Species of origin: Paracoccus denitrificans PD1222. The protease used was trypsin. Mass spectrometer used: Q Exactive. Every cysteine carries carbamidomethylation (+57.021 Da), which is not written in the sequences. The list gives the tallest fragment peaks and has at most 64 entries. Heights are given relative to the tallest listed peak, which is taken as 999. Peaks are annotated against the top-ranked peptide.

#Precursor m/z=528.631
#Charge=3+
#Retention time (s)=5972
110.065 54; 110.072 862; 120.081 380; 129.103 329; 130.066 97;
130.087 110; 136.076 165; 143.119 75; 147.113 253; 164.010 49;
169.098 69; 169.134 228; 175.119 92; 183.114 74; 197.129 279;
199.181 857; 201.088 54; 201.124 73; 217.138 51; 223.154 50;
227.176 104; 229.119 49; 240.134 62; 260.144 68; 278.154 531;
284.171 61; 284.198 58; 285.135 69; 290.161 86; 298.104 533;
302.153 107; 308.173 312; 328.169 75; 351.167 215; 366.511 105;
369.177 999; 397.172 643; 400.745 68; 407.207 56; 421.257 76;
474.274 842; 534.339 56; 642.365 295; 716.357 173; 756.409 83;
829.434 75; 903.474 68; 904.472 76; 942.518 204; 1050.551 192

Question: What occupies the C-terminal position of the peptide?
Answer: The residue is lysine (K).

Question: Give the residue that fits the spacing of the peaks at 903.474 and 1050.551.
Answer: The separation is 147.077, consistent with phenylalanine (F) at residue mass 147.068.

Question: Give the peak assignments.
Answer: 110.072 = imm H | 199.181 = a2 | 474.274 = y4 | 278.154 = y2 | 120.081 = imm F | 129.103 = y1-H2O | 308.173 = int(GLH) | 642.365 = y6 | 197.129 = int(PV) | 147.113 = y1 | 169.134 = int(PV-CO) | 942.518 = b8 | 1050.551 = y9 | 130.087 = y1-NH3 | 227.176 = b2 | 756.409 = y7 | 421.257 = int(LGLH) | 904.472 = y8+i | 328.169 = int(PVM) | 285.135 = int(HF) | 169.098 = int(PA) | 260.144 = y2-H2O | 903.474 = y8 | 284.198 = b3 | 534.339 = b5

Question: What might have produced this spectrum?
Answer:
- LLGLHFFNPAPVMK, secure

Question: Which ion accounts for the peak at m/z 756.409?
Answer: The ion y7 accounts for m/z 756.409: the last 7 residues (NPAPVMK), charge 1+.

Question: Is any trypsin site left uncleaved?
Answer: It has none.

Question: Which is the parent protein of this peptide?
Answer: 3-hydroxyacyl-CoA dehydrogenase (Pden_5086, A1BCA2), residues 134 to 147.

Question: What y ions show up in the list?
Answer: y1, y2, y4, y6, y7, y8 and y9.